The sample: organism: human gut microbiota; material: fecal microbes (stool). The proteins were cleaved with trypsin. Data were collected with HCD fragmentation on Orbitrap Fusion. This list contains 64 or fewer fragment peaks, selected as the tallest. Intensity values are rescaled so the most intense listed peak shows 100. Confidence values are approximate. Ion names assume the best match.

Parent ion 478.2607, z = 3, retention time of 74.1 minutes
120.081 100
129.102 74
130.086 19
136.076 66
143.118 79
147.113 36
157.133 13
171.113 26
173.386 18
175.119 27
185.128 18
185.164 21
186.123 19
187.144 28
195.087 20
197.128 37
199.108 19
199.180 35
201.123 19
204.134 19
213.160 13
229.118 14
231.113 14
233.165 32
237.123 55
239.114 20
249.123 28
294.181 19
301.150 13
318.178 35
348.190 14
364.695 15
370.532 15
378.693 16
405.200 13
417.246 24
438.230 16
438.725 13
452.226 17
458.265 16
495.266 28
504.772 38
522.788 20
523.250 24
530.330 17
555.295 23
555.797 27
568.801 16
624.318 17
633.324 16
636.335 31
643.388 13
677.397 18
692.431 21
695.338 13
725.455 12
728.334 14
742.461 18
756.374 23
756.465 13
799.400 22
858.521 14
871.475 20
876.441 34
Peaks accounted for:
ion	m/z
imm. F	120.081
y1-H2O+	129.102
y1-NH3+	130.086
y1+	147.113
y2-H2O+	186.123
a2+	197.128
y2+	204.134
y3-NH3+	301.150
y3+	318.178
y10+++	370.532
b7++	378.693
y4+	417.246
b8++	452.226
y9++	504.772
y5+	530.330
y10++	555.295
y10++ M+1	555.797
y6+	677.397
b7+	756.374
y8+	871.475
Leading candidate: (pyro)-QLVTHGHFLVNGK
How sure: 99%
Lower-ranked matches: -
Mods: cyclisation to pyroglutamate on the N-terminus
Calculated mass: 1431.7623 Da
Share of listed intensity explained: 37%
Cleavages seen: 9 of 12
Measured neutral mass: 1431.760 Da